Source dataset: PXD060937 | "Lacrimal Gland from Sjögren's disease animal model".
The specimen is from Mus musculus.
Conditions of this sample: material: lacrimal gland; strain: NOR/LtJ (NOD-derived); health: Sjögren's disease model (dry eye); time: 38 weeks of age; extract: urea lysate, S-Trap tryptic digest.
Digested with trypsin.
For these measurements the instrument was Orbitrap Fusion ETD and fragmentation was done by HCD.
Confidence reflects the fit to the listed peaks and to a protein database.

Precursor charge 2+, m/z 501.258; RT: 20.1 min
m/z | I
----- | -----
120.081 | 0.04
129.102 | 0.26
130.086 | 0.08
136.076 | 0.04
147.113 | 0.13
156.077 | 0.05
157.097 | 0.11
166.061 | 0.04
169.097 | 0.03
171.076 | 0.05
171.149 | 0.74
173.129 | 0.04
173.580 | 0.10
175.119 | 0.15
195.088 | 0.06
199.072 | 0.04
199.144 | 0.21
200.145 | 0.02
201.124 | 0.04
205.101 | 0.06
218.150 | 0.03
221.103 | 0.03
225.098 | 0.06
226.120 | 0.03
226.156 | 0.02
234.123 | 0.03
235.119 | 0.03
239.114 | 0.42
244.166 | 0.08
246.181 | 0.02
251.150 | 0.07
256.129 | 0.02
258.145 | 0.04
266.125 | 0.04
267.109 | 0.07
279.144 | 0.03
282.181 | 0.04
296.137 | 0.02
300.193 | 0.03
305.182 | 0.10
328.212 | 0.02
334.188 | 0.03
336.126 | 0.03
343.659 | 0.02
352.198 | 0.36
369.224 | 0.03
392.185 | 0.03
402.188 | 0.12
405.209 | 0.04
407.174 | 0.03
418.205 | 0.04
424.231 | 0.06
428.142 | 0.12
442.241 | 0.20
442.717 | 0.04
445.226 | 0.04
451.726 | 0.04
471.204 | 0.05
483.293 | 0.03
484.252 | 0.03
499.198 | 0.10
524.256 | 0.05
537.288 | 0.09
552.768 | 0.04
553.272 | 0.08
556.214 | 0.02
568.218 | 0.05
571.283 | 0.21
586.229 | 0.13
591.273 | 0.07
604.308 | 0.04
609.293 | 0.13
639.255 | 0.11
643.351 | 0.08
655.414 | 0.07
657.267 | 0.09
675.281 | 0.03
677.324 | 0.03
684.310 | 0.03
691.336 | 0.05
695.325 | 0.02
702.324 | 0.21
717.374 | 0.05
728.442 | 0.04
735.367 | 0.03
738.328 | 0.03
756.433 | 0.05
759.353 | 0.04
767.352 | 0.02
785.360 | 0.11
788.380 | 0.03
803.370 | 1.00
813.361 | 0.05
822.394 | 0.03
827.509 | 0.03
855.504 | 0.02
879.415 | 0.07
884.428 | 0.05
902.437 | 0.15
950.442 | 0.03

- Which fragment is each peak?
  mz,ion
129.102,y1-H2O
130.086,y1-NH3
147.113,y1
171.149,a2
199.144,b2
200.145,b2 isotope
201.124,y2-NH3
218.150,y2
225.098,int(HS)
239.114,int(EH-CO)
267.109,int(EH)
282.181,b3-H2O
296.137,int(HSA)
300.193,b3
305.182,y3
402.188,y7++
424.231,y4-H2O
442.241,y4
442.717,y8-H2O++
451.726,y8++
499.198,int(TMEH)
553.272,y5-H2O
571.283,y5
684.310,y6-H2O
702.324,y6
785.360,y7-H2O
803.370,y7
884.428,y8-H2O
902.437,y8

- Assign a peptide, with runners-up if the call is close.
  VVTMEHSAK [99%]

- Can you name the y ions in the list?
  y1, y2, y3, y4, y5, y6, y7 and y8.

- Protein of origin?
  Succinyl-CoA:3-ketoacid coenzyme A transferase 1, mitochondrial (Oxct1, Q9D0K2), residues 438 to 446.

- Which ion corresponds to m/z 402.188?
  m/z 402.188 = y7++; the last 7 residues (TMEHSAK), charge 2+.